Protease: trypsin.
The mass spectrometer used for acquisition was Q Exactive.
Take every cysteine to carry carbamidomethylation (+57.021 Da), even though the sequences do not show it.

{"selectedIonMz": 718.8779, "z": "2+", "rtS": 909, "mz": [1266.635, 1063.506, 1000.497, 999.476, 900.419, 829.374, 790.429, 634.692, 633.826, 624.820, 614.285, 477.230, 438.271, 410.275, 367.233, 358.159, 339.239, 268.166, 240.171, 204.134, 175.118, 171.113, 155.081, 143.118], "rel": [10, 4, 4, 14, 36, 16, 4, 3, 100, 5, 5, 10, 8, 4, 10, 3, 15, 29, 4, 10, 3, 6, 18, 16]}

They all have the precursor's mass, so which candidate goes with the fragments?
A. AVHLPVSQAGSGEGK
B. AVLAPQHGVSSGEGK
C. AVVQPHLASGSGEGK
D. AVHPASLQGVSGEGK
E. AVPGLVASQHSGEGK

E

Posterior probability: 0.99
Annotation:
  143.118 a2
  155.081 int(PG)
  171.113 b2
  204.134 y2
  240.171 a3
  268.166 b3
  367.233 int(VPGL)
  410.275 a5
  438.271 b5
  477.230 y5
  614.285 y6
  624.820 y13-H2O 2+
  633.826 y13 2+
  829.374 y8
  900.419 y9
  999.476 y10
  1266.635 y13